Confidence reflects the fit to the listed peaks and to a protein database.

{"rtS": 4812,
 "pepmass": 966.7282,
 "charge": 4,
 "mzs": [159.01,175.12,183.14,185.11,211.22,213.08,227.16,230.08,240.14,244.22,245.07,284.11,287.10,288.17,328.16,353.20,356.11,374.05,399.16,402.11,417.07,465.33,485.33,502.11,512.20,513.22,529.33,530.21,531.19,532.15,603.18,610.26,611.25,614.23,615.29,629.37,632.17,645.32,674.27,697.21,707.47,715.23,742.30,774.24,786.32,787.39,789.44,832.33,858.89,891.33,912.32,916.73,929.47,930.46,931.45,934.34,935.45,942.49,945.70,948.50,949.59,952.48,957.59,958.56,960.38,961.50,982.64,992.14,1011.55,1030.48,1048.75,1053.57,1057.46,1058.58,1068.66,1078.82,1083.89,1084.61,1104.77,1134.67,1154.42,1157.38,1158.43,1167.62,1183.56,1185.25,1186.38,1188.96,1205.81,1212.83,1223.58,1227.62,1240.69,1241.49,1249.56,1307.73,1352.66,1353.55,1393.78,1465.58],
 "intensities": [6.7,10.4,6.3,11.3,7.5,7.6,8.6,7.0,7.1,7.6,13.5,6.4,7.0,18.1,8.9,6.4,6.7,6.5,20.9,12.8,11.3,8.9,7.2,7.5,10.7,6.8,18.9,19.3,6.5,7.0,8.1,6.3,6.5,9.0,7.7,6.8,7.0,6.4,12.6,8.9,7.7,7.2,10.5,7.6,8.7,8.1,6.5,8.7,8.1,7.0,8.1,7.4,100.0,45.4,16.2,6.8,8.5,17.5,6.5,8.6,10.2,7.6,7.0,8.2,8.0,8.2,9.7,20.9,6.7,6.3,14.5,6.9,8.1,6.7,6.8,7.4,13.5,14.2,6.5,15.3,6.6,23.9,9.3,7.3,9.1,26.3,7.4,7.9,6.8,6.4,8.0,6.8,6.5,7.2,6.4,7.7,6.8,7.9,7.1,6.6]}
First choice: ETADLVWTKPLSDGGSPILGYVVEC(+47.98)QKPGTAQWNR
Probability correct: 0.40
Fragment matches: immonium W (159.01), y1 (175.12), b2-18 (213.08), b3-18 (284.11), b4 (417.07), y8^2+ (465.33), b5-18 (512.20), y9^2+ (529.33), b5 (530.21), b5 M+1 (531.19), y4 (603.18), b6-18 (611.25), b6 (629.37), y5 (674.27), b15^2+ (786.32), y7 (832.33), y8-17 (912.32), y8 (929.47), y8 M+1 (930.46), y16^2+ (942.49), y9 (1057.46), y9 M+1 (1058.58), y12 (1465.58)

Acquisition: The sample originates from Homo sapiens. The sample: material: skeletal muscle biopsy; clinical group: healthy (no neuromuscular disorder); extract: whole tissue protein lysate, tryptic digest. The proteins were cleaved with trypsin. Instrument: Orbitrap Fusion Lumos (fragmentation by HCD). Expect fragment mass errors of up to 0.5 m/z.